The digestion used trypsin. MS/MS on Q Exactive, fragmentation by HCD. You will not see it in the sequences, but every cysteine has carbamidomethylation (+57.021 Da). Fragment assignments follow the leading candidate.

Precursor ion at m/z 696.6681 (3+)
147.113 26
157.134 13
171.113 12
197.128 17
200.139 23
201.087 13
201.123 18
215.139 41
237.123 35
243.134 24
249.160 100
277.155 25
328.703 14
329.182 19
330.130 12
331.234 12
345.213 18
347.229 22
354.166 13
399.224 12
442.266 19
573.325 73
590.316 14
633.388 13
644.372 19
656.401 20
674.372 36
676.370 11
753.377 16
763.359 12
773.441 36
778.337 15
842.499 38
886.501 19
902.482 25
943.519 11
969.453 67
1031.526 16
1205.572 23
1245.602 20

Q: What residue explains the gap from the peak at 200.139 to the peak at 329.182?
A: A difference of 129.043 is observed; it matches glutamate (E), residue mass 129.043.

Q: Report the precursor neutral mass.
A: The calculation (m/z − 1.00728) × 3 returns 2086.982 Da.

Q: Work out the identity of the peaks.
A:
m/z 147.113: y1
m/z 200.139: b2
m/z 329.182: b3
m/z 347.229: y3
m/z 442.266: b4
m/z 573.325: y5
m/z 674.372: y6
m/z 676.370: b6
m/z 773.441: y7
m/z 902.482: y8
m/z 1031.526: y9

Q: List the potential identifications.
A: AKEIYASM(ox)M(ox)EEVTPESLK, very strong

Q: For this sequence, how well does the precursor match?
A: m/z (calc) = 696.6674; error = +1.1 ppm.

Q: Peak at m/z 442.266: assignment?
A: For m/z 442.266, the assignment is b4: the first 4 residues (AKEI), charge 1+.

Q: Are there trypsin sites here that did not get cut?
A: Missed cleavage count: 1; located after K2.